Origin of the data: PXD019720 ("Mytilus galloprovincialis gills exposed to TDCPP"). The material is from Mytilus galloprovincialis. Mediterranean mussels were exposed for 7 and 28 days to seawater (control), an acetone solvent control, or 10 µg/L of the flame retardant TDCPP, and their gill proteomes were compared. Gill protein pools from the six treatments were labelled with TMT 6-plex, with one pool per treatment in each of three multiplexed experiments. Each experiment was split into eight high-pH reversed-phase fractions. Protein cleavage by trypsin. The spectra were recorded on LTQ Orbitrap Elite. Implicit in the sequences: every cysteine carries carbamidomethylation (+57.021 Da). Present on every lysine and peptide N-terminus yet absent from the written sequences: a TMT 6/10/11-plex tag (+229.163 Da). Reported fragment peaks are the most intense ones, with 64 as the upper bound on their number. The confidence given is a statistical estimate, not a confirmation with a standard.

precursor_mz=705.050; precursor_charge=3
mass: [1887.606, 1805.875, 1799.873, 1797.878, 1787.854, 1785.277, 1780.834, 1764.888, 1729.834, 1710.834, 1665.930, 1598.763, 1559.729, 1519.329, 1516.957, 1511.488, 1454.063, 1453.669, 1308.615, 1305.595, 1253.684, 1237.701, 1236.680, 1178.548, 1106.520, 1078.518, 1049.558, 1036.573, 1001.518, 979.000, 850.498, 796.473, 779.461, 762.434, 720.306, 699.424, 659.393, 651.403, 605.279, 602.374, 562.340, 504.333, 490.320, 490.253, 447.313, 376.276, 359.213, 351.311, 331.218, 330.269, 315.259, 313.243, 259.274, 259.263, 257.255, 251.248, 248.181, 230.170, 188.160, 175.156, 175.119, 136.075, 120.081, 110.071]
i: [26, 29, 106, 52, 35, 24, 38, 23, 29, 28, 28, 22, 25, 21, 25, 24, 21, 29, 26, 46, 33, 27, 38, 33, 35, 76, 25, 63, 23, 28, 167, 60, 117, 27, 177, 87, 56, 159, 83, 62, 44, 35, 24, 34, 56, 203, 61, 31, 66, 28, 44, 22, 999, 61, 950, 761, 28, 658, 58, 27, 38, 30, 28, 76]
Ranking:
- EMDDKWAQFQK [confident, 99%]
Modified residues: only the fixed ones; Elemental formula: C87[13C]12H152N19[15N]3O26S; Monoisotopic mass: 2112.1282 Da; Backbone bonds with an ion: 10 of 10; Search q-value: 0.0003; Protein match: Septin 7 (MGAL_10B012631, A0A8B6EAT0); Protein positions: 540-550; Species: Mytilus galloprovincialis; Measured neutral mass: 2112.128 Da; Stretches of unproven order: none
Matched peaks:
mz,ion
376.276,y_1
504.333,y_2
651.403,y_3
779.461,y_4
850.498,y_5
1036.573,y_6
359.213,b_1
490.253,b_2
605.279,b_3
720.306,b_4
762.434,y_4-NH3
331.218,a_1
120.081,immonium F
230.170,tag ion